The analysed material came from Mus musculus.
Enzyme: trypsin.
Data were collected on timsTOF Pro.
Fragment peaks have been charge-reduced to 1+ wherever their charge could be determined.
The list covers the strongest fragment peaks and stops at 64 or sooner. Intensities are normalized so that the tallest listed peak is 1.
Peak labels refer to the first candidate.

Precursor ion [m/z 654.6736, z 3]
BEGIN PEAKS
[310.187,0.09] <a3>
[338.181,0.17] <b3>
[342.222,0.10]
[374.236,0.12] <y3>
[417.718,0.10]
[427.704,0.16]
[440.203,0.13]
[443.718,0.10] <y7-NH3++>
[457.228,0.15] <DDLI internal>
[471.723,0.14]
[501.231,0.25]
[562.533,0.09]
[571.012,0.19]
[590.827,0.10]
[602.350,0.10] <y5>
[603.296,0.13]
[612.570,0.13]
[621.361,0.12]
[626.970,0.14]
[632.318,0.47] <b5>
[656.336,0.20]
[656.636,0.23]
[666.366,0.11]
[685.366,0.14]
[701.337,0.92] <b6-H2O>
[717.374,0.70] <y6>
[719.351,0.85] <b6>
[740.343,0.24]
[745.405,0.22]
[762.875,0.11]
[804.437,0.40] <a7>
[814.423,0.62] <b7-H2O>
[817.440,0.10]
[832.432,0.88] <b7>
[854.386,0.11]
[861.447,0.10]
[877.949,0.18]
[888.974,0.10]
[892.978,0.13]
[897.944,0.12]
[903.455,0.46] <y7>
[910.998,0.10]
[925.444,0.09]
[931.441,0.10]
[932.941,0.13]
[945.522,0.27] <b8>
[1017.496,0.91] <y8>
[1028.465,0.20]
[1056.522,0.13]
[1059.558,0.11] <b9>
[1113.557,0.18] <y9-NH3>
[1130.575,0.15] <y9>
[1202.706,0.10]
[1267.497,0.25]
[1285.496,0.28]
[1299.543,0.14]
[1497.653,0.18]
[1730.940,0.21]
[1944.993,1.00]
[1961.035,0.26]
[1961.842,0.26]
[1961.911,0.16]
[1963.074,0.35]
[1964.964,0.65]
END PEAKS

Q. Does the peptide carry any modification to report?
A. No, none.

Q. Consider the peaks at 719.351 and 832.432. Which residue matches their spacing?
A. With a residue mass of 113.084, leucine or isoleucine (L/I) matches the gap of 113.081.

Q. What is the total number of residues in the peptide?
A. Number of residues: 16.

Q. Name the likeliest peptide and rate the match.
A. SHIFFSLINWDDLINK, 0.99